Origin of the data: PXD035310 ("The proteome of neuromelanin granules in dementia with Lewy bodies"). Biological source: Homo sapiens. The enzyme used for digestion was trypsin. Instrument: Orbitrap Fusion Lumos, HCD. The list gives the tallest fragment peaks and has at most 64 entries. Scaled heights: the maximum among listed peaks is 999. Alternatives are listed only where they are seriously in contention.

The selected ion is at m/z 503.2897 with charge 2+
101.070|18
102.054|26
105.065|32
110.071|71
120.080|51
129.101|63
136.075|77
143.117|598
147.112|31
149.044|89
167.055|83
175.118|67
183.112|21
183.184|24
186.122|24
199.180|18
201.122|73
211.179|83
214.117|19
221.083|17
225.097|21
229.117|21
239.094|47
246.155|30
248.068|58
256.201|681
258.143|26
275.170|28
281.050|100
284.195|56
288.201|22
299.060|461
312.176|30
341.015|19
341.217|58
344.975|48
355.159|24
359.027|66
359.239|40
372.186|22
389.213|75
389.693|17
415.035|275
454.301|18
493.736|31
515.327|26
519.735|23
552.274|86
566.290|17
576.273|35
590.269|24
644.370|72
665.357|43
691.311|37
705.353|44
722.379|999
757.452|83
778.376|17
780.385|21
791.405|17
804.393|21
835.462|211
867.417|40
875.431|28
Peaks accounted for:
ion	m/z
y1	147.11
y2	275.17
y3	389.21
y4	552.27
y5	665.36
y6	722.38
y7	835.46
b2	284.20
b3	341.22
b4	454.30
y1-18	129.10
y2-17	258.14
y3-17	372.19
y6-17	705.35
a1	143.12
a2	256.20
imm Q	101.07
imm Y	136.08
Hits:
* (cam)-LIGLYNQK: fairly confident
Modified residues: carbamidomethylation on the N-terminus; Chemical formula: C46H76N12O13; Protein match: Synaptic vesicle membrane protein VAT-1 homolog-like (VAT1L, Q9HCJ6); Species: Homo sapiens; Observed mass: 1004.565 Da; Residues whose order the peaks leave open: none